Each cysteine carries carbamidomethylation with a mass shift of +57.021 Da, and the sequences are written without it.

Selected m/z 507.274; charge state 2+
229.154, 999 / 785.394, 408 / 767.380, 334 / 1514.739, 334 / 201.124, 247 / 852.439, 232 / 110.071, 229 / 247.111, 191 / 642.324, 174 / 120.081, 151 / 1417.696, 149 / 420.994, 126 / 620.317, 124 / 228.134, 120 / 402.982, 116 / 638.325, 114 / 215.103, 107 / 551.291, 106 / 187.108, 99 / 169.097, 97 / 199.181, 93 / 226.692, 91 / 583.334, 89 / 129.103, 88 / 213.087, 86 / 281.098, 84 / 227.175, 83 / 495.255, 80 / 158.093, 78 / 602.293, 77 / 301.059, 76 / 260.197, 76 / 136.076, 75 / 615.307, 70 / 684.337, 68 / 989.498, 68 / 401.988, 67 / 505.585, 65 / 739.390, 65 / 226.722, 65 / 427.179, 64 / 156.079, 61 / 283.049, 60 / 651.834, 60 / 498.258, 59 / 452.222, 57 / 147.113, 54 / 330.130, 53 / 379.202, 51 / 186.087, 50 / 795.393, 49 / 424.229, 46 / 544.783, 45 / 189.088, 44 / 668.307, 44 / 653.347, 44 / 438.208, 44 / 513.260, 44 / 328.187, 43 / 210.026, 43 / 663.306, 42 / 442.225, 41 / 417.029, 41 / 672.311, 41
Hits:
1) INSHVSFPL (99%)
PTMs: none; Formula: C47H72N12O13; Monoisotopic mass: 1012.5342 Da; Share of listed intensity explained: 38%; Bonds covered: 5 of 8; Protein match: Ubiquitin carboxyl-terminal hydrolase 20 (USP20, Q9Y2K6); Residues: 599-607; Taxon: Homo sapiens; Observed mass: 1012.533 Da; Order taken from the database: I1-N2, S3-H4, P8-L9
Fragment annotation:
- 229.15: y2
- 228.13: b2
- 452.22: b4
- 551.29: b5
- 638.33: b6
- 785.39: b7
- 620.32: b6-H2O
- 767.38: b7-H2O
- 424.23: a4
- 438.21: internal NSHV
- 110.07: Imm-H
- 120.08: Imm-F

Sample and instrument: Species sampled: Homo sapiens. Sample conditions: material: cell lysate immunoprecipitate; genotype: USP20-Flag overexpression; treatment: anti-Flag (USP20-Flag) pull-down. Proteolysis was carried out with trypsin. The measurements were made on Orbitrap Exploris 480. Fragment m/z values are singly charged equivalents where a charge could be assigned, and as recorded otherwise.